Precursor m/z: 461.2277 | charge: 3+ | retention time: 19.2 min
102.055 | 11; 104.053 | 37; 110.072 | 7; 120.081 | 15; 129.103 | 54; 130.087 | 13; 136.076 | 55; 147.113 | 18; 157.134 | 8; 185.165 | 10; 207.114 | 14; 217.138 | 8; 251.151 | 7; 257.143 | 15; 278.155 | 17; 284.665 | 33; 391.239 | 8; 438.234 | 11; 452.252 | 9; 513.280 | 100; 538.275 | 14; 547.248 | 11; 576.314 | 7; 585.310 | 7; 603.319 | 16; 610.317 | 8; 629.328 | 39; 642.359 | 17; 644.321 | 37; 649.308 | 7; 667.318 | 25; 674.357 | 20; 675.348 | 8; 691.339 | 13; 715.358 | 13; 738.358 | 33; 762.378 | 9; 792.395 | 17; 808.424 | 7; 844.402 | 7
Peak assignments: 147.11 y1 +K | 278.16 y2 +M | 391.24 y3 +I | 538.28 y4 +M[+15.9949] | 667.32 y5 +E | 738.36 y6 +A | 513.28 b4 | 257.14 b4++ | 644.32 b5 +M | 715.36 b6 +A | 844.40 b7 +E | 129.10 y1-H2O | 130.09 y1-NH3 | 603.32 y5-CH4SO | 649.31 y5-H2O | 674.36 y6-CH4SO | 691.34 precursor++ | 102.06 immonium E | 104.05 immonium M
Peptide call: IRQDMAEM[+15.9949]IMK
Estimated probability: 98%
Modifications: oxidation on M8
Theoretical neutral mass: 1380.6564 Da
Intensity explained: 60%
Bonds covered: 7 of 10
Taxon: Nitratidesulfovibrio vulgaris
Observed mass: 1380.661 Da
Residues whose order the peaks leave open: I1-D4

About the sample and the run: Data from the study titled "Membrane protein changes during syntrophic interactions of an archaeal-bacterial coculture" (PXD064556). Species in the dataset: Nitratidesulfovibrio vulgaris str. Hildenborough and Methanococcus maripaludis S2. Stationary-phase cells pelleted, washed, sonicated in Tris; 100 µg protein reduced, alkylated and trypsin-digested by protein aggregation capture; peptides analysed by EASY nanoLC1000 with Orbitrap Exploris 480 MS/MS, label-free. Sample details: material: whole cells; medium: CCMA medium, anaerobic, 37 °C; time: stationary phase. Proteins were proteolysed with trypsin. Spectra were recorded on Orbitrap Exploris 480 using HCD fragmentation.